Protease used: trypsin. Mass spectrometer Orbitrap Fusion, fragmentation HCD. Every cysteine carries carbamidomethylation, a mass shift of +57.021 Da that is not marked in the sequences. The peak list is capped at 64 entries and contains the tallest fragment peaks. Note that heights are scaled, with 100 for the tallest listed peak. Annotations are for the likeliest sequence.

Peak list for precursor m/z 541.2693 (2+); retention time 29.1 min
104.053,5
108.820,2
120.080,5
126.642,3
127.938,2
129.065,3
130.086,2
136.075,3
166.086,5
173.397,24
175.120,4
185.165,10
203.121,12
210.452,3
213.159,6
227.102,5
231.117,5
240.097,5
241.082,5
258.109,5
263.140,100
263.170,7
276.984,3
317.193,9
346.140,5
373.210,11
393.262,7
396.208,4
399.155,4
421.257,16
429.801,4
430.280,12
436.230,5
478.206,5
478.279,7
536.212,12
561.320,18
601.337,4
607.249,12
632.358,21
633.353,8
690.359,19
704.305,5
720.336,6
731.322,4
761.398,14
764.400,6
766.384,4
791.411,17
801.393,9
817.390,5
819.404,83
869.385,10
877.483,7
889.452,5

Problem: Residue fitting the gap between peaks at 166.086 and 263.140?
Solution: Gap of 97.054 observed, consistent with residue mass 97.053 for proline (P).

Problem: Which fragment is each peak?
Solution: y1 +F 166.086, y2 +P 263.140, y8 869.385, b2 +VL 213.159, b4 +AH 421.257, b5 +G 478.279, b7 +PD 690.359, b8 +E 819.404, b8-H2O 801.393, a2 185.165, a4 393.262, a8 791.411, internal EP 227.102, internal GPDE 399.155, Imm-F 120.080

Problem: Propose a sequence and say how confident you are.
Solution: VLAHGPDEPF (99%)

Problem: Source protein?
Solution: DinB superfamily protein (FEAC_23520, A0A0D8FRG7), residues 63 to 72.

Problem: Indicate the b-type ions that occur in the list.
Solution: b2, b4, b5, b7 and b8.